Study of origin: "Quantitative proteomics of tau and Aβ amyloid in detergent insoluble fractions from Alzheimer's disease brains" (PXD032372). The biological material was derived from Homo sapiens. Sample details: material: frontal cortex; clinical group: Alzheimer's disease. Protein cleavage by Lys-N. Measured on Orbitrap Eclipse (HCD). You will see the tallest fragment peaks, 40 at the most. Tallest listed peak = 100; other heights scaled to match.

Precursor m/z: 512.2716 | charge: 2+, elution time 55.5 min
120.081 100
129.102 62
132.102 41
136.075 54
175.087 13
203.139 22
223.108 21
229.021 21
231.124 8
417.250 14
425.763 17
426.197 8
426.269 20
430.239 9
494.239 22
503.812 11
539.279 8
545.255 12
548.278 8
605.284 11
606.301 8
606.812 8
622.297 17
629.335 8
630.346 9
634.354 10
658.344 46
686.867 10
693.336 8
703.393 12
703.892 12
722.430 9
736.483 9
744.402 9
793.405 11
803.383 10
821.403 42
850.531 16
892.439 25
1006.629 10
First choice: KGTEELYAI
Confidence: almost certain
Modified residues: none | Elemental formula: C46H74N10O16 | Monoisotopic mass: 1022.5284 Da | Bond coverage: 4 of 8 | From protein: Protein kinase C alpha type (PRKCA, P17252) | Position in protein: 359-367 | Order taken from the database: K1-E5
Fragment ions:
120.081 100 ?
129.102 62 ?
132.102 41 y_1
136.075 54 immonium Y
175.087 13 ?
203.139 22 y_2
223.108 21 ?
229.021 21 ?
231.124 8 ?
417.250 14 ?
425.763 17 ?
426.197 8 ?
426.269 20 ?
430.239 9 ?
494.239 22 ?
503.812 11 ?
539.279 8 ?
545.255 12 b_5
548.278 8 ?
605.284 11 ?
606.301 8 ?
606.812 8 ?
622.297 17 ?
629.335 8 ?
630.346 9 a_6
634.354 10 ?
658.344 46 b_6
686.867 10 ?
693.336 8 ?
703.393 12 ?
703.892 12 ?
722.430 9 ?
736.483 9 ?
744.402 9 ?
793.405 11 a_7
803.383 10 ?
821.403 42 b_7
850.531 16 ?
892.439 25 b_8
1006.629 10 ?
Further peaks fit a co-eluting peptide: KGIRPAINVGLSVSRVGSAAQTRAM(ox) [z=5] - y_4 494.239, y_5 622.297, y_6 693.336, b_7 736.483